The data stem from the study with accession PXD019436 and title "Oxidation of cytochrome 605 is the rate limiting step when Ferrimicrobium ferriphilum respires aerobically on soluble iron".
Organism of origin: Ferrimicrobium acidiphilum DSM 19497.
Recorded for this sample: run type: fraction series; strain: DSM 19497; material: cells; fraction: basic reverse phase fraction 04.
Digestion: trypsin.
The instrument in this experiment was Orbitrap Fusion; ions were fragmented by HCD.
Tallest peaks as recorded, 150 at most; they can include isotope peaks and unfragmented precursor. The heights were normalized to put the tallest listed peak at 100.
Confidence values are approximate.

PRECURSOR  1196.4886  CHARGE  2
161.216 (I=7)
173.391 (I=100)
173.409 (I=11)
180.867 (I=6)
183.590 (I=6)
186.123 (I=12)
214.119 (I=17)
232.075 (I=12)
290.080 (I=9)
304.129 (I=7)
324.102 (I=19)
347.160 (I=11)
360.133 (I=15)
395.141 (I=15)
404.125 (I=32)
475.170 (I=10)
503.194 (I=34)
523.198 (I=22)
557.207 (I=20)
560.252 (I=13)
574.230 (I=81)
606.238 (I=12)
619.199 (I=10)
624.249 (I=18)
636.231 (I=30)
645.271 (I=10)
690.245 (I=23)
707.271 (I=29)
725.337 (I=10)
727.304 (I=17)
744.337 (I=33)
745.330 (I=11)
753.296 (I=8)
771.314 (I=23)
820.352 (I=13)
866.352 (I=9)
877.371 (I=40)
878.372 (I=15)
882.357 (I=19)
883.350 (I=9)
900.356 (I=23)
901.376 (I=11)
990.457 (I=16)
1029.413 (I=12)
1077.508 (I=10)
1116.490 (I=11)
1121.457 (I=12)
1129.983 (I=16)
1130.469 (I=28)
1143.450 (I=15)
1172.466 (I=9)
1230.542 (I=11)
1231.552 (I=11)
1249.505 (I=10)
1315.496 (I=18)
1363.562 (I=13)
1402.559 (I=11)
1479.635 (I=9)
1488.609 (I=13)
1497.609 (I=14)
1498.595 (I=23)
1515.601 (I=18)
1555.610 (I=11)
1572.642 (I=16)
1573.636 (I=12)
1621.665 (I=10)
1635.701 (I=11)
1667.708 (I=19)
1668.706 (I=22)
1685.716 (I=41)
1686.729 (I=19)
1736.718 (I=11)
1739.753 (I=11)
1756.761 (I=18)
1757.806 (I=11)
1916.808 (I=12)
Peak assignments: 347.16 y3, 636.23 y5, 707.27 y6, 820.35 y7, 877.37 y8, 990.46 y9, 1077.51 y10, 1363.56 y13, 1621.67 y15, 324.10 b2, 395.14 b3, 523.20 b4, 624.25 b5, 771.31 b6, 900.36 b7, 1029.41 b8, 1143.45 b9, 1315.50 b11, 1515.60 b13, 1572.64 b14, 1685.72 b15, 1756.76 b16, 1916.81 b17, 619.20 y5-NH3, 690.25 y6-NH3, 606.24 b5-H2O, 753.30 b6-H2O, 882.36 b7-H2O, 883.35 b7-NH3, 1497.61 b13-H2O, 1498.60 b13-NH3, 1555.61 b14-NH3, 1667.71 b15-H2O, 1668.71 b15-NH3, 1739.75 b16-NH3, 186.12 int NV-CO, 214.12 int NV, 232.08 int C[+57.0215]A, 290.08 int C[+57.0215]E, 360.13 int C[+57.0215]AQ, 404.13 int C[+57.0215]EN, 503.19 int C[+57.0215]ENV, 878.37 y8 isotope, 1573.64 b14 isotope, 1686.73 b15 isotope
Hits:
- YC[+57.0215]AQTFEENGDSLGIAC[+57.0215]ENVD: firm
Molecular formula: C98H146N26O40S2 | Error: -0.2 ppm | Explained intensity: 60% | Residues the ladder does not order: Y1-C2, G10-D11, N19-D21